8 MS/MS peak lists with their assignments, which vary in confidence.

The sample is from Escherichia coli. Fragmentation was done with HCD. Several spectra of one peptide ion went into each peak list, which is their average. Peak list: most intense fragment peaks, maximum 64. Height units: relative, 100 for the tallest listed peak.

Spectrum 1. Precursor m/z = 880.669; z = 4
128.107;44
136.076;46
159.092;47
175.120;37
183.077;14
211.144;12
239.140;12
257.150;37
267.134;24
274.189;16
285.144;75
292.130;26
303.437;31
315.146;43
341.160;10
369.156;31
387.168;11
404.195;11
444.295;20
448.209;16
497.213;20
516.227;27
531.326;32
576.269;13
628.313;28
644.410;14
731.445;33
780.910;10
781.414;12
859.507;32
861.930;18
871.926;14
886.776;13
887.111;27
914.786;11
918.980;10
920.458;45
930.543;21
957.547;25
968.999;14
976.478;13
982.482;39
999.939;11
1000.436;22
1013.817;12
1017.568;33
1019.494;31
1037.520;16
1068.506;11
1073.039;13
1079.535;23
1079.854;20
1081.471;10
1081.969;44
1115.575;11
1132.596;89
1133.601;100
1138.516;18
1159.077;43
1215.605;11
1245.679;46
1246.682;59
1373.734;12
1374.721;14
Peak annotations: {"y1 +R": 175.120, "y2 +V": 274.189, "y4 +GL": 444.295, "y5 +S": 531.326, "y6 +L": 644.410, "y7 +S": 731.445, "y8 +Q": 859.507, "y9 +A": 930.543, "y10 +S": 1017.568, "y11 +D": 1132.596, "y12 +I": 1245.679, "y13 +Q": 1373.734, "y11-NH3": 1115.575, "imm. W": 159.092, "y11 iso1": 1133.601, "y12 iso1": 1246.682, "y13 iso1": 1374.721}
Proposed sequence: N(deam)GETAPN(deam)DESINN(deam)MLAKGTWQIDSAQSLSGLVR - doubtful; else N(deam)GETAPNDESIN(deam)N(deam)MLAKGTWQIDSAQSLSGLVR - doubtful; else N(deam)GETAPN(deam)DESIN(deam)NMLAKGTWQIDSAQSLSGLVR - doubtful; else NGETAPN(deam)DESIN(deam)N(deam)MLAKGTWQIDSAQSLSGLVR - doubtful

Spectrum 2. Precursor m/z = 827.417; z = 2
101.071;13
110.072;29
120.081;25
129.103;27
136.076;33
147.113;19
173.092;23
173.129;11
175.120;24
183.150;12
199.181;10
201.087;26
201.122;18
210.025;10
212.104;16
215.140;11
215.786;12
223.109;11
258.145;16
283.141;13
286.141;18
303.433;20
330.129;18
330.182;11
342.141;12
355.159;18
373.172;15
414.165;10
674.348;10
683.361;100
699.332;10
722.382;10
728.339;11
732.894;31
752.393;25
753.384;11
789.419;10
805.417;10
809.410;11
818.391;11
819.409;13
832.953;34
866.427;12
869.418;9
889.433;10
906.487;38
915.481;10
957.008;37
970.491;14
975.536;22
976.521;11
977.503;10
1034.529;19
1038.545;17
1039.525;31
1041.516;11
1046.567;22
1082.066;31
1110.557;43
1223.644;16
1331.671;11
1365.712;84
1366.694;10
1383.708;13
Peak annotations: {"y1 +R": 175.120, "y6": 722.382, "y7 +M(ox)": 869.418, "y9 +GI": 1039.525, "y10 +A": 1110.557, "y11 +I": 1223.644, "y7-CH4SO": 805.417, "y9-CH4SO": 975.536, "y10-CH4SO": 1046.567, "b4-H2O": 342.141, "b5-NH3": 414.165, "imm. F": 120.081}
Proposed sequence: NGSTAIAGIM(ox)AESFLR - fairly confident
Elemental formula: C70H116N20O24S; Monoisotopic mass: 1652.8192 Da

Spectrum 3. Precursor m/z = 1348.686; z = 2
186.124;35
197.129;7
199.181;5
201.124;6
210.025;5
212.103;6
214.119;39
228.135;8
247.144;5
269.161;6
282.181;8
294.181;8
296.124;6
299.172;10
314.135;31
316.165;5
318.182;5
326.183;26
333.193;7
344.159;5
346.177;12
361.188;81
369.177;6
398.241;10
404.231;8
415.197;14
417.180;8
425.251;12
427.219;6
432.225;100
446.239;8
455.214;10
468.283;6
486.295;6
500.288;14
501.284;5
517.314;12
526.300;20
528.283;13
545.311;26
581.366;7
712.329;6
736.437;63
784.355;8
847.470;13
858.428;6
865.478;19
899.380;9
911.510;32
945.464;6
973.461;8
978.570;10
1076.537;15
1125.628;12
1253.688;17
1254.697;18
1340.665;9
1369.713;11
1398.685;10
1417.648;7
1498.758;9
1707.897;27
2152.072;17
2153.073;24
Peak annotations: {"y2 +LH": 269.161, "y3 +G": 326.183, "y4 +V": 425.251, "y5 +T": 526.300, "y7 +PI": 736.437, "y8 +E": 865.478, "y9 +I": 978.570, "y10 +F": 1125.628, "y12 +GA": 1253.688, "y16": 1707.897, "y20": 2152.072, "y20²⁺": 1076.537, "b2 +NV": 214.119, "b3 +F": 361.188, "b4 +A": 432.225, "b5 +L": 545.311, "b8 +PTD": 858.428, "y8-H2O": 847.470, "b3-NH3": 344.159, "b4-NH3": 415.197, "b5-NH3": 528.283, "b20-H2O": 2153.073, "a2": 186.124, "a3": 333.193, "a4": 404.231, "a5": 517.314, "int TV": 201.124, "int VF": 247.144, "int ALP": 282.181, "int PTD-H2O": 296.124, "int PTD": 314.135, "int VFA": 318.182, "int LPTD": 427.219, "int PIED": 455.214, "int PITVG": 468.283, "int PITVGL": 581.366, "y12 iso1": 1254.697}
Proposed sequence: NVFALPTDMPIEDGAFIEPITVGLH - confident
Elemental formula: C124H190N28O37S; Monoisotopic mass: 2695.3567 Da

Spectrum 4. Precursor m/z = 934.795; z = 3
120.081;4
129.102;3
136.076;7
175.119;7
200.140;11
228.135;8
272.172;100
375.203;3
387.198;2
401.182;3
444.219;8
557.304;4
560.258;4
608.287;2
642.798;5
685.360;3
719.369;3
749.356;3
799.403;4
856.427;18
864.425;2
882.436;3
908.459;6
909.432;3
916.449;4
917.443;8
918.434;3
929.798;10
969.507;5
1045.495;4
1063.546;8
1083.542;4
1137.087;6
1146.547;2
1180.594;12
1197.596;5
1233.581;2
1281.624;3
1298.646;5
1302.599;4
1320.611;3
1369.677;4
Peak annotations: {"y1 +R": 175.119, "y2 +P": 272.172, "y3 +D": 387.198, "y4 +G": 444.219, "y5 +I": 557.304, "y6 +Q": 685.360, "y7 +N": 799.403, "y8 +G": 856.427, "y9 +L": 969.507, "y10 +N": 1083.542, "y11 +N": 1197.596, "y12 +T": 1298.646, "y13 +A": 1369.677, "b2 +NL": 228.135, "b3 +F": 375.203, "b6 +DKT": 719.369, "b7 +Y": 882.436, "b8 +Y": 1045.495, "b9 +T": 1146.547, "b10 +S": 1233.581, "b11 +S": 1320.611, "b16²⁺": 917.443, "y12-NH3": 1281.624, "b7-H2O": 864.425, "b10-H2O²⁺": 608.287, "b11-H2O": 1302.599, "a2": 200.140, "int ATNN": 401.182, "imm. F": 120.081, "imm. Y": 136.076}
Proposed sequence: NLFDKTYYTSSIATNNLGNQIGDPR - confident
Elemental formula: C122H188N34O42; Monoisotopic mass: 2801.3620 Da

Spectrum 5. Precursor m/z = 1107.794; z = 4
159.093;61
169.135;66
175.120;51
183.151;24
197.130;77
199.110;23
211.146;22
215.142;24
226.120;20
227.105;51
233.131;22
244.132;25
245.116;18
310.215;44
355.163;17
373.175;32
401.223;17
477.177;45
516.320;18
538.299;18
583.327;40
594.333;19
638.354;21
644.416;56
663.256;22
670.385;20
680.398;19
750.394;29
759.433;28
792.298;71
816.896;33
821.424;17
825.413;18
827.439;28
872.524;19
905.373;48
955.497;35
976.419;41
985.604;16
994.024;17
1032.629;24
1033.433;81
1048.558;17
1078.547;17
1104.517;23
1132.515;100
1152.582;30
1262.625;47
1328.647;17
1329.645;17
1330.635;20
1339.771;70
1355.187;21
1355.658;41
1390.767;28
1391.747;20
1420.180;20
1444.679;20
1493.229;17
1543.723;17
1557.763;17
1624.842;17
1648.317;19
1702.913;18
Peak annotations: {"y1 +R": 175.120, "y4 +LSY": 538.299, "y6 +PD": 750.394, "y7 +A": 821.424, "y9 +NL": 1048.558, "y14": 1624.842, "b2 +PE": 227.105, "b13": 1444.679, "b14 +V": 1543.723, "a2": 199.110}
Proposed sequence: PEVDTAPHSAFYEVPYDATTSLLDALGYIKDNLAPDLSYR - tentative

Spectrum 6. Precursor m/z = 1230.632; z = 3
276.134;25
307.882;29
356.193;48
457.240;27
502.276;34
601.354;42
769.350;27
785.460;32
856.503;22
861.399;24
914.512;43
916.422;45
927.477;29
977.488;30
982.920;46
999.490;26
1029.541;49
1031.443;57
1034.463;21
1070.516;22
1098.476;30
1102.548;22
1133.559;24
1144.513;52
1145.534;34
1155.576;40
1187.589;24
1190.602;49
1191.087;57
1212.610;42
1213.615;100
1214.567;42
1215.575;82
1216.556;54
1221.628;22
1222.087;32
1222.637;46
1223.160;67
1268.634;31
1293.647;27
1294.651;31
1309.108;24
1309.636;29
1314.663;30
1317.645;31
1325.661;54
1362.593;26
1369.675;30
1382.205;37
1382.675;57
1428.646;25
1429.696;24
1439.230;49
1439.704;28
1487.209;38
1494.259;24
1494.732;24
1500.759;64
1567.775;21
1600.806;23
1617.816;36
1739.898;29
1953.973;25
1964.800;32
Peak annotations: {"y4": 502.276, "y5 +V": 601.354, "y7 +AL": 785.460, "y8 +A": 856.503, "y14": 1500.759, "y22²⁺": 1190.602, "y24²⁺ +GV": 1268.634, "y25²⁺ +N": 1325.661, "y26²⁺ +I": 1382.205, "b3 +NQL": 356.193, "b4 +T": 457.240, "b8": 927.477, "y28-NH3²⁺": 1494.259, "b12-NH3": 1293.647, "y22²⁺ iso1": 1191.087, "b12-NH3 iso1": 1294.651}
Proposed sequence: NQLTTQQLINGVAGTDFM(ox)LKGETDELAALVAQQR - fairly confident
Elemental formula: C157H261N45O55S; Monoisotopic mass: 3688.8730 Da

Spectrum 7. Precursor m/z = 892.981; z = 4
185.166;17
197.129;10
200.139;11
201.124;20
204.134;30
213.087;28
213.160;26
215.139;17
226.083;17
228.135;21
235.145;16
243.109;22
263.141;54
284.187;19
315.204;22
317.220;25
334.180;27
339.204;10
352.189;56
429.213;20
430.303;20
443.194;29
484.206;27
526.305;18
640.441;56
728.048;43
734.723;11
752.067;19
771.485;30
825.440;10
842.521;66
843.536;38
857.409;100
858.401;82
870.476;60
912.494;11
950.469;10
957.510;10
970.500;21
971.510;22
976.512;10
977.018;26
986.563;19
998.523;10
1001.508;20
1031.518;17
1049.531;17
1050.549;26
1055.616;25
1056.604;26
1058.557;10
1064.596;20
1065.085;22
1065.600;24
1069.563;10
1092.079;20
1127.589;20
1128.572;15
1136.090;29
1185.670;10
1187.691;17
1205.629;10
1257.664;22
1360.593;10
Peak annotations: {"y2 +GK": 204.134, "y3 +I": 317.220, "y4 +L": 430.303, "y6 +PL": 640.441, "y7 +M": 771.485, "y8 +A": 842.521, "y10 +N(deam)V": 1056.604, "y11 +E": 1185.670, "b2 +NQ": 243.109, "b14²⁺": 870.476, "b16²⁺ +PD": 976.512, "b19²⁺ +FTA": 1136.090, "b2-NH3": 226.083, "b19-NH3²⁺": 1127.589, "y8 iso1": 843.536}
Proposed sequence: NQKLGFIYQFHHLLPDFTALEN(deam)VAMPLLIGK - fairly confident
Elemental formula: C169H258N40O43S; Monoisotopic mass: 3567.8952 Da

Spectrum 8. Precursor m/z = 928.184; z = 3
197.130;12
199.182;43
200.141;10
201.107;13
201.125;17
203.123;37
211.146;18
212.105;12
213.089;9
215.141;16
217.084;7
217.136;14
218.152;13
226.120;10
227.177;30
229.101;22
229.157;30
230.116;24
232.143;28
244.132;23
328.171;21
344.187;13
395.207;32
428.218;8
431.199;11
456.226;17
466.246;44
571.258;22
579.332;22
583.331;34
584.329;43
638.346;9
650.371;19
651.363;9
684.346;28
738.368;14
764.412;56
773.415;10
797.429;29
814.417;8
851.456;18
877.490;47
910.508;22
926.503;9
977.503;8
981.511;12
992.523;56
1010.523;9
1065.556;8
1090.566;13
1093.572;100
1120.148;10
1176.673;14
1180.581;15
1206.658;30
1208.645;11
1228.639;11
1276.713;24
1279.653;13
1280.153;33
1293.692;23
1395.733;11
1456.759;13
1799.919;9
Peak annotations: {"y2 +AK": 218.152, "y20²⁺": 1120.148, "y21²⁺ +L": 1176.673, "y23²⁺ +AE": 1276.713, "b4": 431.199, "b11": 1228.639, "b13 +ID": 1456.759, "b16 +EVD": 1799.919, "y2-H2O": 200.141, "y2-NH3": 201.125, "a2": 203.123}
Proposed sequence: MVAELTALRDQIDEVDKALLNLLAK - fairly confident
Elemental formula: C122H212N32O39S; Monoisotopic mass: 2781.5310 Da